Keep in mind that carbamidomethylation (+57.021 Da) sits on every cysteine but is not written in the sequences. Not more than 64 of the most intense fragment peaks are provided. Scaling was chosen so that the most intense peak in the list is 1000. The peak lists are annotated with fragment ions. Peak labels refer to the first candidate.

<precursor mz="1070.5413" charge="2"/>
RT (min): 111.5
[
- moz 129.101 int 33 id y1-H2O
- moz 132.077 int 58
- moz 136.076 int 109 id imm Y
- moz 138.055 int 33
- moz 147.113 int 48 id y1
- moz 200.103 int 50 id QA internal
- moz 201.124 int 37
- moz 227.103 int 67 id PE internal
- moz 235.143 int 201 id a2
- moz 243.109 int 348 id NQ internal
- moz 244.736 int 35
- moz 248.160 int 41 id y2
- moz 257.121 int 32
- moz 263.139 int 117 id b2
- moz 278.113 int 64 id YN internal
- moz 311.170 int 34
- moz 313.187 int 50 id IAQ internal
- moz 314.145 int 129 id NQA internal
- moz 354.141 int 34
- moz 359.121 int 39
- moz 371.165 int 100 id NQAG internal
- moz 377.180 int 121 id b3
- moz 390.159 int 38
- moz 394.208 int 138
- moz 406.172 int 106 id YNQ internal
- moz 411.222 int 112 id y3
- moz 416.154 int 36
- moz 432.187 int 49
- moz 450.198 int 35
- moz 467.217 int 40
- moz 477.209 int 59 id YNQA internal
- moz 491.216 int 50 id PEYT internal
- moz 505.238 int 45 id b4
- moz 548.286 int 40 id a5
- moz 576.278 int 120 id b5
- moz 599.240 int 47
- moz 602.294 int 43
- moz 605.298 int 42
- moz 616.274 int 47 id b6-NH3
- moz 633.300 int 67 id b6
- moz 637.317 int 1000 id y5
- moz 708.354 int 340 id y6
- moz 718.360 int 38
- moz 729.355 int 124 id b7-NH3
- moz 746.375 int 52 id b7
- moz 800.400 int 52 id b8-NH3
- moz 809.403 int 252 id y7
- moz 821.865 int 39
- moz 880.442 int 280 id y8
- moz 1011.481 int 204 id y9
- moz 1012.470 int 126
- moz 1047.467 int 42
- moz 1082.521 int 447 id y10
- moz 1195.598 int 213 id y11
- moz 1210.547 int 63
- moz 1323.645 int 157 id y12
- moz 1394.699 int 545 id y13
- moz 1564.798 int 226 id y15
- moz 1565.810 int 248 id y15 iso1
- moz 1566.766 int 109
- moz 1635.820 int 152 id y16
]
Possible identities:
1. VYNQAGIAQIAMATAPEYTK: firm, 99%
Elemental formula: C95H150N24O30S
Calculated mass: 2139.0670 Da
Mass error: +0.5 ppm
Neutral mass: 2139.068 Da
Residues the ladder does not order: V1-Y2, P16-E17

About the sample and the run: The proteins underwent trypsin digestion. These are HCD spectra acquired on Q Exactive HF.